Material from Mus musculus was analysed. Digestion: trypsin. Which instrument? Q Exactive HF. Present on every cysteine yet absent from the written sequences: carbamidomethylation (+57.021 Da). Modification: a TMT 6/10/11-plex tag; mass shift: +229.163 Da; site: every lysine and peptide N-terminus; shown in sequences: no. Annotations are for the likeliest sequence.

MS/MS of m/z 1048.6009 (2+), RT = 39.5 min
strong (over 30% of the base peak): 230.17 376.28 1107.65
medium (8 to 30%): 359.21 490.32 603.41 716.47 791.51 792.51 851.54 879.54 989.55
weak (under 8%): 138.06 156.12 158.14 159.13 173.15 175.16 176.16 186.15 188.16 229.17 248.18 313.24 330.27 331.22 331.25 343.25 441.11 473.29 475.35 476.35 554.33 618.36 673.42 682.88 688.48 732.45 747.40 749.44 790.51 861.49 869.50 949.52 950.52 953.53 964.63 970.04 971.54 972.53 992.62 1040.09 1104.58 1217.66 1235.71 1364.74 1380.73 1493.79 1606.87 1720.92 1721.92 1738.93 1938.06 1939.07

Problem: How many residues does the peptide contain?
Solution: 11 residues.

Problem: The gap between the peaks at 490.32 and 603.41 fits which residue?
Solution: The gap is 113.09, which matches leucine or isoleucine (L/I), residue mass 113.08.

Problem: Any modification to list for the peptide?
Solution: No modifications to list.

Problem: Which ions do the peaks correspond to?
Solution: y1 at 376.28, y2 at 490.32, y3 at 603.41, y4 at 732.45, y5 at 861.49, y6 at 989.55, y7 at 1104.58, y8 at 1217.66, y9 at 1380.73, y10²⁺ at 869.50, b1 at 359.21, b2 at 716.47, b3 at 879.54, b4 at 992.62, b5 at 1107.65, b5²⁺ at 554.33, b6 at 1235.71, b6²⁺ at 618.36, b7 at 1364.74, b7²⁺ at 682.88, b8 at 1493.79, b8²⁺ at 747.40, b9 at 1606.87, b10 at 1720.92, y2-NH3 at 473.29, y6-H2O at 971.54, y6-NH3 at 972.53, a1 at 331.22, a2 at 688.48, a3 at 851.54, a4 at 964.63, prec-NH3²⁺ at 1040.09, int(KYID) at 749.44, intact tag at 230.17, b10 13C at 1721.92

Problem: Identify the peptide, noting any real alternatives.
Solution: EKYIDQEELNK - 99%

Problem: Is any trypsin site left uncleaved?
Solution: Cleavage did not occur after K2; the total is 1.

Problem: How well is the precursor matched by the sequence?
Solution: m/z calculated: 1048.5958. Resulting error: +4.9 ppm.